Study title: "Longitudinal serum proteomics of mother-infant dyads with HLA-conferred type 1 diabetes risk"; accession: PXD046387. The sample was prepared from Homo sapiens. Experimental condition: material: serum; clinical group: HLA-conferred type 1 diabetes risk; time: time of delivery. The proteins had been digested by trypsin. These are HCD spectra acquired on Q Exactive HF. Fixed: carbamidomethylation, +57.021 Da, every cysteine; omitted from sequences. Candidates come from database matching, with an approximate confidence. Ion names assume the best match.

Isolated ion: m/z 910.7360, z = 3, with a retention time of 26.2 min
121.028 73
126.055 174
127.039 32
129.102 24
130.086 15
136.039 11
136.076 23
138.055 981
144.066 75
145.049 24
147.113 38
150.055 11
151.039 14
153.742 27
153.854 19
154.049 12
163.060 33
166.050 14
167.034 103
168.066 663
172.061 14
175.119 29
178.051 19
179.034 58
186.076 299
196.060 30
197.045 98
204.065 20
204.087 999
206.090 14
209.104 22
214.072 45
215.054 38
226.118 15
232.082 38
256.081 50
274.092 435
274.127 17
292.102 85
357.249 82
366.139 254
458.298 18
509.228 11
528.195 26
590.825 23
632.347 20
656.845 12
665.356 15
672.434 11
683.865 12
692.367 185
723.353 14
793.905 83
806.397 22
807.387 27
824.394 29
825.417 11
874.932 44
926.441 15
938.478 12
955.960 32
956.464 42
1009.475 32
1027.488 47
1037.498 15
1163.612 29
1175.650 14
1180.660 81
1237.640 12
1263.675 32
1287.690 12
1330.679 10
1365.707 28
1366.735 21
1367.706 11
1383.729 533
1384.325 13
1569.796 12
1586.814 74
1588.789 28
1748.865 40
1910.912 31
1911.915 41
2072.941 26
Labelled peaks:
147.11  y1
357.25  y3
458.30  y4
672.43  y6
209.10  b2
509.23  b4
723.35  b6
824.39  b7
129.10  y1-18
130.09  y1-17
806.40  b7-18
807.39  b7-17
138.06  HexNAc fragment oxonium
144.07  HexNAc fragment oxonium
168.07  HexNAc-2H2O oxonium
186.08  HexNAc-H2O oxonium
204.09  HexNAc oxonium
274.09  NeuAc-H2O oxonium
292.10  NeuAc oxonium
366.14  HexHexNAc oxonium
528.20  Hex2HexNAc oxonium
590.83  Y0(2+)
692.37  Y1(2+)
793.91  Y2(2+)
874.93  Y3(2+)
955.96  Y4(2+)
1180.66  Y0
1383.73  Y1
1586.81  Y2
1748.87  Y3
1910.91  Y4
2072.94  Y5
956.46  Y4(2+) iso1
1911.92  Y4 iso1
Candidate: HAN[+1548.5448]WTLTPLK with an M+1 precursor
Posterior probability: 0.90
Modifications: an N-glycan of composition HexNAc3Hex4NeuAc1 on N3; Elemental formula: C114H181N19O57; Monoisotopic mass: 2728.1849 Da; Source protein: Serum paraoxonase/arylesterase 1 (PON1, P27169); Residues: 251-260; Species: Homo sapiens; Measured neutral mass: 2729.186 Da (M+1 peak); Residues whose order the peaks leave open: H1-A2, N3-W4, T5-L6, P8-L9